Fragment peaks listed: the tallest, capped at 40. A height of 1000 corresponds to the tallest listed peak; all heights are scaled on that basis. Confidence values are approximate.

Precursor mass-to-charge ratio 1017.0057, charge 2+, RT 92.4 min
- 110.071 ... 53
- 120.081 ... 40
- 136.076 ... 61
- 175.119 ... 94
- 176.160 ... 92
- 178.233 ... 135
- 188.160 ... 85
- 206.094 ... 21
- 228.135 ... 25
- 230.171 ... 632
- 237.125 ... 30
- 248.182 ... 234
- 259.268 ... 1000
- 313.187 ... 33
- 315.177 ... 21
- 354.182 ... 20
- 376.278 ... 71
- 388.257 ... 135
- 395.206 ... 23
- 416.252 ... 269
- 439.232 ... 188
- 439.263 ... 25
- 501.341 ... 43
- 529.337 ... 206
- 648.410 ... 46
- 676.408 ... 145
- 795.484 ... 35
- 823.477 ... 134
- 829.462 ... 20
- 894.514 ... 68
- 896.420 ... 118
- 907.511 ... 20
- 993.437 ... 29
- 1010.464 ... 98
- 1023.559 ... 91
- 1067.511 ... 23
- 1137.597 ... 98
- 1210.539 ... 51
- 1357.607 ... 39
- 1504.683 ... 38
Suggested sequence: (+229.16)-WLFFAENPSSADTYR
Assignment confidence: confident, 99%
Elemental formula: C92[13C]4H134N21[15N]O27; Calculated monoisotopic mass: 2031.9893 Da; Precursor mass error: +3.7 ppm; Explained intensity: 58%; Cleavages seen: 9 of 14; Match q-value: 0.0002; Source protein: Putative ribosomal N-acetyltransferase YdaF (ydaF, P96579); Protein positions: 37-51; Species: Bacillus subtilis
Peak labels: y1 (175.119), y3 (439.232), y8 (896.420), y9 (1010.464), y11 (1210.539), y12 (1357.607), y13 (1504.683), b1 (416.252), b2 (529.337), b3 (676.408), b4 (823.477), b5 (894.514), b6 (1023.559), b7 (1137.597), y9-NH3 (993.437), a1 (388.257), a2 (501.341), a3 (648.410), a4 (795.484), imm. F (120.081), imm. Y (136.076), cleaved tag (230.171)

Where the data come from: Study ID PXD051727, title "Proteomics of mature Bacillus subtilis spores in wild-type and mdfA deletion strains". The biological source of the sample is Bacillus subtilis PY79. Recorded for this sample: strain: PY79; material: mature spores; extract: high pH reversed-phase peptide fraction; fraction: 7. The digestion used trypsin. Instrument: Orbitrap Fusion.